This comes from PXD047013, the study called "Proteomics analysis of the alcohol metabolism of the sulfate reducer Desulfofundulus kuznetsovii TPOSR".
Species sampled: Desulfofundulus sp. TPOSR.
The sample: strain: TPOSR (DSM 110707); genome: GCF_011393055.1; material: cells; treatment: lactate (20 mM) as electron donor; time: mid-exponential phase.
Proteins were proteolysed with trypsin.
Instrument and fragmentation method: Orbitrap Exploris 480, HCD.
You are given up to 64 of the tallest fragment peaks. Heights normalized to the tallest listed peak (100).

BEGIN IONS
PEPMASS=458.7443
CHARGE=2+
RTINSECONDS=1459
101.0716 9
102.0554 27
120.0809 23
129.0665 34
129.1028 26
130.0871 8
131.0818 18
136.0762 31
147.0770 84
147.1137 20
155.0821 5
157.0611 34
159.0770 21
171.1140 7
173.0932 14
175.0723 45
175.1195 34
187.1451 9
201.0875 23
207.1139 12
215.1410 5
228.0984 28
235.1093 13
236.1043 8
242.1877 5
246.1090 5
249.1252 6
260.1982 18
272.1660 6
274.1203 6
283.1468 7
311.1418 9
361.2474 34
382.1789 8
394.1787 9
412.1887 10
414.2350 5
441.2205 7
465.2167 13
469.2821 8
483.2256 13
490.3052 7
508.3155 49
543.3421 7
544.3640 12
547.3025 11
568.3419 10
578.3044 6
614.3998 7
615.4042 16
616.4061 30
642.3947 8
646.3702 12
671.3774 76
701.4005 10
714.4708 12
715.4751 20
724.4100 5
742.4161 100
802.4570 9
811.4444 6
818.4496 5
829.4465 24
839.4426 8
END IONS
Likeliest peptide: SSAYFTLK
Confidence: secure
Also possible: none
Calculated mass: 915.4702 Da
Share of listed intensity explained: 66%
Bonds covered: 7 of 7
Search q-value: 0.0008
From protein: Adenylylsulfate reductase subunit A (SAMN02745219_03058, A0A1M6L506)
Precursor neutral mass: 915.474 Da
Peptide ends: one end was not made by the enzyme
Order not fixed by the main ion series: none
Assignments:
742.42 y6
147.08 a2
671.38 y5
508.32 y4
175.07 b2
361.25 y3
157.06 b2-18
136.08 immonium Y
228.10 b3-18
129.10 y1-18
829.45 y7
120.08 immonium F
159.08 internal SA
147.11 y1
131.08 internal SA-28
260.20 y2
235.11 internal AY
483.23 internal AYFT
207.11 internal AY-28
412.19 internal YFT
187.15 internal TL-28
394.18 internal YFT-18
311.14 internal YF
130.09 y1-17
382.18 internal AYF
490.31 y4-18
283.15 internal YF-28
249.13 internal FT
811.44 y7-18
724.41 y6-18
246.11 b3
215.14 internal TL
242.19 y2-18